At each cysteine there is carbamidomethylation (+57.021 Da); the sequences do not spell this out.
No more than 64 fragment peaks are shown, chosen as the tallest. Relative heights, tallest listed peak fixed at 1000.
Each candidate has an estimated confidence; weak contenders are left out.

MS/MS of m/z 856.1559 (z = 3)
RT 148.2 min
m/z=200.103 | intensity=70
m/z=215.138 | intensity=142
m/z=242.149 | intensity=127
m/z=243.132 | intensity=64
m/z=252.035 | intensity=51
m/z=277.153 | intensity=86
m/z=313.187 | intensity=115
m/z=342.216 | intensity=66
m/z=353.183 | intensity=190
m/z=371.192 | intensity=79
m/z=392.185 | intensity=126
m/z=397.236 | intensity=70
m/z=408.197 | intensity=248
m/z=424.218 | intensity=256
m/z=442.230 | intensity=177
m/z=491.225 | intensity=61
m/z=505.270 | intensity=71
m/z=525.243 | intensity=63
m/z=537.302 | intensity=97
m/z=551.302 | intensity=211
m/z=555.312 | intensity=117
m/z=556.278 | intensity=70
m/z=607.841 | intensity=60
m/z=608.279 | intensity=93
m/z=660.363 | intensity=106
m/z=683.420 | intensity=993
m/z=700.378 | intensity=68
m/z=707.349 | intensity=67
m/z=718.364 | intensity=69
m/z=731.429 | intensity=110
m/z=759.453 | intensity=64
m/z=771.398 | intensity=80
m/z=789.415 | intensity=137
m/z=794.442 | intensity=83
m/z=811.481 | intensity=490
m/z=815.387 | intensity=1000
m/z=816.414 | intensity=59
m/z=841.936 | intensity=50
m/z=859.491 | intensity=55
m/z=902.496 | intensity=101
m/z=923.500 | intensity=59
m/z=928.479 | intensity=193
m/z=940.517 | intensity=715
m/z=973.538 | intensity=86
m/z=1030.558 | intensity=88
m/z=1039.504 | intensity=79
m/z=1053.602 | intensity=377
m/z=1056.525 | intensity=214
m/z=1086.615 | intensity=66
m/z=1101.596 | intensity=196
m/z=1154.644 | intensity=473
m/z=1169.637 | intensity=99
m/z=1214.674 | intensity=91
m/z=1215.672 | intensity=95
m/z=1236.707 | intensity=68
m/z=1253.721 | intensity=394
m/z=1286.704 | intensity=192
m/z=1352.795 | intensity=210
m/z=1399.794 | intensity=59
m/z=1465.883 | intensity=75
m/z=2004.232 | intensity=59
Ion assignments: 683.420 y6 | 342.216 y6++ | 811.481 y7 +Q | 940.517 y8 +E | 1053.602 y9 +L | 1154.644 y10 +T | 1253.721 y11 +V | 1352.795 y12 +V | 1465.883 y13 +L | 243.132 b2 +EL | 371.192 b3 +Q | 442.230 b4 +A | 555.312 b5 +L | 718.364 b6 +Y | 789.415 b7 +A | 902.496 b8 +L | 1030.558 b9 +Q | 1101.596 b10 +A | 1214.674 b11 +L | 794.442 y7-NH3 | 923.500 y8-NH3 | 1236.707 y11-NH3 | 353.183 b3-H2O | 424.218 b4-H2O | 537.302 b5-H2O | 700.378 b6-H2O | 771.398 b7-H2O | 215.138 a2 | 200.103 internal QA | 242.149 internal LQ | 313.187 internal LQA | 1215.672 b11 iso1
Candidate: ELQALYALQALVVTLEQPANLLR
Confidence: 99%
Lower-ranked matches: -
Calculated monoisotopic mass: 2565.4530 Da
Bonds covered: 16 of 22
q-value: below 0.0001
Stretches of unproven order: E1-L2, P18-R23
Probable co-eluting peptide: LYDIILQNLAELLQLPGLEEDR, charge 3, m/z 856.80; its peaks: 277.153 b2 | 392.185 b3 | 505.270 b4 | 731.429 b6 | 815.387 y7 | 859.491 b7 | 928.479 y8 | 973.538 b8 | 1086.615 b9 | 1286.704 b11

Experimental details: Sample organism: Cricetulus griseus. Sample conditions: strain: CHO-K1 (monoclonal antibody producing); material: cells; medium: SFM-II; treatment: 37 °C (no shift). Digestion protease: trypsin. Peptides were fragmented with HCD and the spectra were recorded on Orbitrap Eclipse.